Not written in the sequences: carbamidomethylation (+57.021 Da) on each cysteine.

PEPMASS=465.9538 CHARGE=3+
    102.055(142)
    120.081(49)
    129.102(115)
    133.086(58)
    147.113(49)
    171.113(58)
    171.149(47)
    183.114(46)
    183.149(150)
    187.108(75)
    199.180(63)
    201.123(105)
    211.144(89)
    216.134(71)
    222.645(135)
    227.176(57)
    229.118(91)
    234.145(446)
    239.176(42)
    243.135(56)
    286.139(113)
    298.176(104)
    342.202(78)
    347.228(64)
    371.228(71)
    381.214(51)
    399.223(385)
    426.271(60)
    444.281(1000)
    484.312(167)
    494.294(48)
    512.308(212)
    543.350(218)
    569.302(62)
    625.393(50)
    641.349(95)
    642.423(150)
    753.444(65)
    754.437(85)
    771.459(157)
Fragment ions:
102.055  immonium E
129.102  y1-H2O+
147.113  y1+
171.113  b2+
183.114  IS-H2O internal
183.149  PI-CO internal
199.180  IL-CO internal
201.123  IS internal
211.144  PI internal
216.134  y2-H2O+
222.645  y4++
227.176  IL internal
229.118  LD internal
234.145  y2+
243.135  LE internal
286.139  GLD internal
298.176  PIS internal
342.202  LDI internal
347.228  y3+
371.228  a4+
381.214  b4-H2O+
399.223  b4+
426.271  y4-H2O+
444.281  y4+
484.312  a5+
494.294  b5-H2O+
512.308  b5+
543.350  y5+
625.393  b6+
642.423  y6+
753.444  y7-H2O+
754.437  b7+
771.459  y7+
Sequence: LGLDILEVVPISK (99%)
PTMs: none | Error: +0.8 ppm | Bond coverage: 10 of 12 | Source protein: Probable ATP-dependent RNA helicase DHX40 (DHX40, Q8IX18) | Taxon: Homo sapiens | Residues whose order the peaks leave open: L1-G2, L3-D4

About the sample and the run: The biological source of the sample is Homo sapiens. Sample details: material: colorectal tissue, microdissected cells (FFPE); clinical group: adenoma. The protein sample was treated with trypsin for digestion. The peptide ions were fragmented by HCD.